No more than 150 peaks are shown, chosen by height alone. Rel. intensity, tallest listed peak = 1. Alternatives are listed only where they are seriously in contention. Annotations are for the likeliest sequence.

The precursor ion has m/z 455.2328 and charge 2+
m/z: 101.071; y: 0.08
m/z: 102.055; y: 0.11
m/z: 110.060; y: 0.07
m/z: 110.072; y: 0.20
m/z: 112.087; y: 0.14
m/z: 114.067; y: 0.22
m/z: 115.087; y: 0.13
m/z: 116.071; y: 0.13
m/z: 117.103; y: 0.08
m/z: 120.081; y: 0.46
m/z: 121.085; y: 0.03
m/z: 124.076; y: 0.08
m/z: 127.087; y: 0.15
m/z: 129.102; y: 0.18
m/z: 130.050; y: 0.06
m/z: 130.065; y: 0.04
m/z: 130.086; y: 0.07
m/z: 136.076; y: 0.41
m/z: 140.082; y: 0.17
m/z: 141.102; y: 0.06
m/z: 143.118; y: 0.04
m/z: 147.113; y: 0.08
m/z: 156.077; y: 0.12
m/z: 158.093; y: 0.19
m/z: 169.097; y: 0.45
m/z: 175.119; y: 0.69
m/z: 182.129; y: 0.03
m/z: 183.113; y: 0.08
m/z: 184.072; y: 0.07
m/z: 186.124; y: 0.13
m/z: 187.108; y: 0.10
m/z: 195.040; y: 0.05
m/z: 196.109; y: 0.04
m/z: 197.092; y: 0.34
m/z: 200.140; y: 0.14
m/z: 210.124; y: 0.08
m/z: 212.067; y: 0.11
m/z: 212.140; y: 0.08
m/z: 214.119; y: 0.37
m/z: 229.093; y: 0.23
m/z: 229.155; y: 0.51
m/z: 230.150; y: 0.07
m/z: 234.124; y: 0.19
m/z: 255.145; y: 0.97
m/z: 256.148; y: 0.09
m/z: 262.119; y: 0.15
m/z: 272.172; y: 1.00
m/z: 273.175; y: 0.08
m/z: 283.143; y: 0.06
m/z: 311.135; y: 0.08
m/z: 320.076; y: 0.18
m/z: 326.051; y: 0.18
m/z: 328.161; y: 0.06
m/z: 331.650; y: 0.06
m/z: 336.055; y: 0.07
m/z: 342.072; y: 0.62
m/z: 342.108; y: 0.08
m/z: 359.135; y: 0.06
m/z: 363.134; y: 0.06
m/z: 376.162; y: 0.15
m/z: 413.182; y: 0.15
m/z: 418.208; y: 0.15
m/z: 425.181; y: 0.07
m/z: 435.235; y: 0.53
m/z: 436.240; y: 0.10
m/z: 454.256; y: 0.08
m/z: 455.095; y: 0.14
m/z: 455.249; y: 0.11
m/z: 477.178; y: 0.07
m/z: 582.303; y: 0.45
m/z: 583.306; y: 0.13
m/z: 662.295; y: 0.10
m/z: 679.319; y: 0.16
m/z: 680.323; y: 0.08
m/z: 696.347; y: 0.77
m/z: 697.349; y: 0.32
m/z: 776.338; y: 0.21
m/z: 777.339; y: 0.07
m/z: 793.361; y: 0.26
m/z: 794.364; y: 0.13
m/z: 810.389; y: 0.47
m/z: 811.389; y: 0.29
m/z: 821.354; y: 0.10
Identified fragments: 175.119 -> y1 +R | 272.172 -> y2 +P | 435.235 -> y3 +Y | 582.303 -> y4 +F | 696.347 -> y5 +N | 810.389 -> y6 +N | 214.119 -> b2 +VN | 328.161 -> b3 +N | 158.093 -> y1-NH3 | 255.145 -> y2-NH3 | 418.208 -> y3-NH3 | 283.143 -> y4-NH3^2+ | 679.319 -> y5-NH3 | 793.361 -> y6-NH3 | 196.109 -> b2-H2O | 197.092 -> b2-NH3 | 311.135 -> b3-NH3 | 186.124 -> a2 | 229.093 -> int. NN | 234.124 -> int. NF-CO | 262.119 -> int. NF | 376.162 -> int. NNF | 425.181 -> int. NFY | 112.087 -> R-NH3 immonium | 120.081 -> F immonium | 136.076 -> Y immonium | 121.085 -> F immonium isotope | 256.148 -> y2-NH3 isotope | 273.175 -> y2 isotope | 436.240 -> y3 isotope | 583.306 -> y4 isotope | 680.323 -> y5-NH3 isotope | 697.349 -> y5 isotope | 794.364 -> y6-NH3 isotope | 811.389 -> y6 isotope
Call: VNNFYPR, 99%
Mods: none | Chemical formula: C42H60N12O11 | Monoisotopic mass: 908.4505 Da | Intensity explained: 61% | Bonds covered: 6 of 6 | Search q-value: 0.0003 | Neutral mass: 908.451 Da | Cleavage: one end was not made by the enzyme | Order not fixed by the main ion series: none

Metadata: The biological source of the sample is Rattus norvegicus. Recorded for this sample: method: nanoLC-MS/MS, data-dependent acquisition, label-free. The proteins were cleaved with trypsin.